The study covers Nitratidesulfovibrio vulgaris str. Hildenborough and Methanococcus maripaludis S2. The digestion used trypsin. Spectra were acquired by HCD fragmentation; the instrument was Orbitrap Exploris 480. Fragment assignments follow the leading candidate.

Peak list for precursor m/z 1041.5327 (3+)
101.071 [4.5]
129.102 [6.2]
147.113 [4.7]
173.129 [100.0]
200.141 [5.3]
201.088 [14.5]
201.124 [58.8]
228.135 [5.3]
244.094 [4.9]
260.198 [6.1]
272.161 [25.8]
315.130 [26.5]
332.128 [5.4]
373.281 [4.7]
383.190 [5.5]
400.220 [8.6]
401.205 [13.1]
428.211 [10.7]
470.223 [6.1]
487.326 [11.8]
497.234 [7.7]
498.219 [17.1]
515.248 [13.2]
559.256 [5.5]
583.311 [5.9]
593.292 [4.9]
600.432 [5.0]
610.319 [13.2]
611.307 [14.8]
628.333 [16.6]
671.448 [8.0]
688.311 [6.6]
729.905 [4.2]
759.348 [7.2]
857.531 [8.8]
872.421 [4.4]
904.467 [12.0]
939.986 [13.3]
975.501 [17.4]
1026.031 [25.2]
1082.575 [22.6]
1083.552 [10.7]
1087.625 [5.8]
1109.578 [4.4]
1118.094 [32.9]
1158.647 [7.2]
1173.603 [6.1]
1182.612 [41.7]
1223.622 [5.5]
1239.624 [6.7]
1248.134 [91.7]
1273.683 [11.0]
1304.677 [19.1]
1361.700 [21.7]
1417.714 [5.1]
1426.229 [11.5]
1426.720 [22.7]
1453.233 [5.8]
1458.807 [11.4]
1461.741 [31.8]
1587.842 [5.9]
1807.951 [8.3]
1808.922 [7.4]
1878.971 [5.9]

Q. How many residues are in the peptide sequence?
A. Residues: 29.

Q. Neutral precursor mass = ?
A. The expression (m/z − 1.00728) × 3 evaluates to 3121.576 Da.

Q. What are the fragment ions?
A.
129.102  y1-H2O
147.113  y1
173.129  a2
200.141  internal NI-CO
201.088  internal AE
201.124  b2
228.135  internal NI
244.094  internal EN
260.198  y2
272.161  b3
315.130  internal AEN
332.128  internal MEA
373.281  y3
383.190  b4-H2O
401.205  b4
487.326  y4
497.234  b5-H2O
498.219  b5-NH3
515.248  b5
610.319  b6-H2O
611.307  b6-NH3
628.333  b6
671.448  y6
729.905  y13 2+
857.531  y7
904.467  y16 2+
939.986  y17 2+
975.501  y18 2+
1026.031  y19 2+
1082.575  y20 2+
1087.625  y9
1109.578  y21-NH3 2+
1118.094  y21 2+
1158.647  y10
1182.612  y22 2+
1239.624  y23-NH3 2+
1248.134  y23 2+
1273.683  y11
1304.677  y24 2+
1361.700  y25 2+
1417.714  y26-NH3 2+
1426.229  y26 2+
1426.720  y26 2+ iso1
1453.233  y27-NH3 2+
1458.807  y13
1461.741  y27 2+
1587.842  y14
1878.971  y17

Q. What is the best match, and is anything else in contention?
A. TVAENIMEALTAAGYEGKDATEWALNLIK
Estimated probability: 0.99
Close rivals: -